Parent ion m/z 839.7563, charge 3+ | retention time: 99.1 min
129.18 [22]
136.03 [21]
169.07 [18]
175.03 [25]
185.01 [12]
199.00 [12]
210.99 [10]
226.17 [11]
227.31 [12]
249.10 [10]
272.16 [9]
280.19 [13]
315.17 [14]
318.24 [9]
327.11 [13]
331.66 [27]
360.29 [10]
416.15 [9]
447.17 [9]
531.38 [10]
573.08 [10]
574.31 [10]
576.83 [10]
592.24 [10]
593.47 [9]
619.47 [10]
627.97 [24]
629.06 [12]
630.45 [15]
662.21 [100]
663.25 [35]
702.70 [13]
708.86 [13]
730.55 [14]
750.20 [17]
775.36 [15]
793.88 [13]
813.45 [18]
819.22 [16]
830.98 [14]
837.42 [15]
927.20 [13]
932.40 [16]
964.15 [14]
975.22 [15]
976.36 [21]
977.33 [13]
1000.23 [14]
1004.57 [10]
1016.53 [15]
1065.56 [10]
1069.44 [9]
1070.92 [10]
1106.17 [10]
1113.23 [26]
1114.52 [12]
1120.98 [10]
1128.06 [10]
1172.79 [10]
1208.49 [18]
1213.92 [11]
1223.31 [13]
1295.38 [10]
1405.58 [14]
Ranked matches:
#1 YEAPQTFYLPVTMNSIPVYQR [90%]
Mass error: +2.4 ppm
Share of listed intensity explained: 35%
Bonds covered: 8 of 20
Neutral mass: 2516.247 Da
Order taken from the database: Y1-E2, A3-Y8, P10-V11, T12-M13, N14-S15, P17-Q20
Fragment annotation: 136.03 immonium Y, 175.03 y1, 331.66 y5²⁺, 662.21 y5, 663.25 y5 iso1, 702.70 y12²⁺, 775.36 y6, 819.22 b7-H2O or b14-H2O²⁺, 976.36 y8, 977.33 y8 iso1, 1000.23 b8, 1113.23 y19²⁺, 1208.49 y10

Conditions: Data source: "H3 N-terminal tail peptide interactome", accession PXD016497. Organism: Xenopus laevis. Conditions of this sample: material: egg extract; extract: biotinylated H3.3 N-terminal tail peptide pull-down, streptavidin beads. The sample was digested using trypsin. The instrument was Orbitrap Fusion, and the fragmentation method was HCD. Fragment masses are of low resolution, good to about 0.5 m/z.